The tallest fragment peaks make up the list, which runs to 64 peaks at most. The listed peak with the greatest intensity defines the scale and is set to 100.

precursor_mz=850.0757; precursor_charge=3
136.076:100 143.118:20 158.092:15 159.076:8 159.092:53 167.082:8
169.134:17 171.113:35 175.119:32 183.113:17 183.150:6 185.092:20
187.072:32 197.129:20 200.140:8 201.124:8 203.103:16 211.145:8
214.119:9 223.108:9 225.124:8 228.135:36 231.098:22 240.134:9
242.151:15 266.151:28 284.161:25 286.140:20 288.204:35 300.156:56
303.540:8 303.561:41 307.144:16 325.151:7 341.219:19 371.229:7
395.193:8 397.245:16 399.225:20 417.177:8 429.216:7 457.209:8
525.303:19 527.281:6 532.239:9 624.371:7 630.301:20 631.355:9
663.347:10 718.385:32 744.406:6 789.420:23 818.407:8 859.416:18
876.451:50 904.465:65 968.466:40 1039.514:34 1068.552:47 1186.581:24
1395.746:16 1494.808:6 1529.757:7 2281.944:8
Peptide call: TEWFTNPTTVNAFYSASTNQIR (prob. 0.90)
Modified residues: none
Molecular formula: C114H166N30O37
Mass error: +0.9 ppm
Bond coverage: 10 of 21
Protein match: Phosphate regulating endopeptidase X-linked (PHEX, F6ZQA0)
Location: 528-549
Neutral mass: 2547.205 Da
Matched peaks: 175.12 = y1, 288.20 = y2, 631.36 = y5, 718.39 = y6, 789.42 = y7, 876.45 = y8, 1039.51 = y9, 1186.58 = y10, 231.10 = b2, 417.18 = b3, 158.09 = y1-17, 859.42 = y8-17, 203.10 = a2, 300.16 = PTT internal, 399.23 = PTTV internal, 136.08 = imm. Y, 159.09 = imm. W

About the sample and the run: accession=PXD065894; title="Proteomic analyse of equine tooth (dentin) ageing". The sample is from Equus caballus. Conditions of this sample: material: dentin. The peptides come from proteins digested with trypsin. The experiment used Q Exactive HF as its mass spectrometer.